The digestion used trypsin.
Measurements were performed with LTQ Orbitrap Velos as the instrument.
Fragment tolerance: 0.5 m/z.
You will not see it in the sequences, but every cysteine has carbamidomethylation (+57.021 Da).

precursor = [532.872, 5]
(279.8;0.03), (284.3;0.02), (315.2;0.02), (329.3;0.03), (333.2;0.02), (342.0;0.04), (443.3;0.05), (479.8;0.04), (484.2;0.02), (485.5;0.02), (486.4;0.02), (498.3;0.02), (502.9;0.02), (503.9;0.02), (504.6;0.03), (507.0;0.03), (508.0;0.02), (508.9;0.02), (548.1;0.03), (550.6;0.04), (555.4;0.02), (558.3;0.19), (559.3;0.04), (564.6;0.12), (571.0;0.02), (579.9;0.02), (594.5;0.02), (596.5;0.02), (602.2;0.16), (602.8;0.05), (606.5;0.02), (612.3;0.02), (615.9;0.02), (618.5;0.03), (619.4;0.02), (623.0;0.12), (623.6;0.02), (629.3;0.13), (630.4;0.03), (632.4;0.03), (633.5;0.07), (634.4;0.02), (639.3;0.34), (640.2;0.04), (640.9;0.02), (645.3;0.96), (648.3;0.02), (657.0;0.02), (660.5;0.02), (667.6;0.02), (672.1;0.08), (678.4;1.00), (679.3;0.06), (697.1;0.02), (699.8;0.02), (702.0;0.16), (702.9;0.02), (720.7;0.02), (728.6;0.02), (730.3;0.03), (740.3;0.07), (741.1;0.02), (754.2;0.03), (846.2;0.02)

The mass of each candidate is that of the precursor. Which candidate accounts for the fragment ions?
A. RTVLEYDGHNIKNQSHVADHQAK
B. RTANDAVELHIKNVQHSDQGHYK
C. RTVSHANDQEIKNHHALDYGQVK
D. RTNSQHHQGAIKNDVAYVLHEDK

The peptide is RTANDAVELHIKNVQHSDQGHYK (B). Series b and y, matched ions: 1 for A, 21 for B, 5 for C and 6 for D.

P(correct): 99%
Annotated peaks:
b(3) 329.3
b(4) 443.3
b(5) 558.3
b(5) isotope 559.3
y(14)^3+ 564.6
b(11)-H2O^2+ or y(15)^3+ 602.2
b(6) 629.3
b(6) isotope 630.4
y(5) 632.4
y(16)^3+ 645.3
y(17)^3+ 678.4
y(18)^3+ 702.0
y(6)-NH3 730.3